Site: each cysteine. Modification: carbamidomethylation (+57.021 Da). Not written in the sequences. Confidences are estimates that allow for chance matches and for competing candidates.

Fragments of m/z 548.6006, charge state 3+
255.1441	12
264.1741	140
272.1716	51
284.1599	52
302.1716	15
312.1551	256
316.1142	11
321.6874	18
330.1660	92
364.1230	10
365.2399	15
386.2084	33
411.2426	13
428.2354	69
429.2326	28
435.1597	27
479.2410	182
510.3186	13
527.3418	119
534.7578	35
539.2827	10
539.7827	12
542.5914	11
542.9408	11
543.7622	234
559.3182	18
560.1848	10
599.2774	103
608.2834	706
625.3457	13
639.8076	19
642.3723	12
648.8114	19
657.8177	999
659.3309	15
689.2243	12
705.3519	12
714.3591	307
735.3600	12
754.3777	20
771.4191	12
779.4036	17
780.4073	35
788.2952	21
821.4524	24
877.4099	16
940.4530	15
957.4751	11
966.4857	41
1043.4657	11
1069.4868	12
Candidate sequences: {"DTIVEEGEEDVRPR": 0.99}
Modifications: none
Chemical formula: C67H110N20O28
Theoretical neutral mass: 1642.7798 Da
Intensity explained: 88%
Bonds covered: 9 of 13
Source protein: Pyruvate dehydrogenase E1 component subunit alpha (pdhA, Q1D8Y8)
Position in protein: 334-347
Neutral mass: 1642.780 Da
Order not fixed by the main ion series: D1-T2, G7-E8, V11-R12, P13-R14
Annotated peaks: 657.8177 [y11 2+], 608.2834 [y10 2+], 714.3591 [y12 2+], 312.1551 [b3-H2O], 543.7622 [y9 2+], 479.2410 [y8 2+], 264.1741 [y4 2+], 527.3418 [y4], 599.2774 [y10-H2O 2+], 330.1660 [b3], 272.1716 [y2], 534.7578 [y9-H2O 2+], 386.2084 [y6 2+], 429.2326 [b4], 754.3777 [y6-NH3], 648.8114 [y11-H2O 2+], 321.6874 [y5 2+], 940.4530 [y8-NH3], 302.1716 [a3], 625.3457 [y5-NH3], 411.2426 [y3-NH3], 510.3186 [y4-NH3], 1069.4868 [y9-NH3], 255.1441 [y2-NH3], 642.3723 [y5], 705.3519 [y12-H2O 2+], 542.5914 [precursor-H2O 3+], 957.4751 [y8], 316.1142 [int(EEG)]

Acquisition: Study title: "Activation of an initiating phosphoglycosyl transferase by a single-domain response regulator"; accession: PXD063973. Sample source (organism): Myxococcus xanthus DK 1622. Conditions of this sample: strain: DK1622 background; material: cells. Digestion of the proteins employed trypsin. Fragmentation: HCD; instrument: Orbitrap Exploris 480.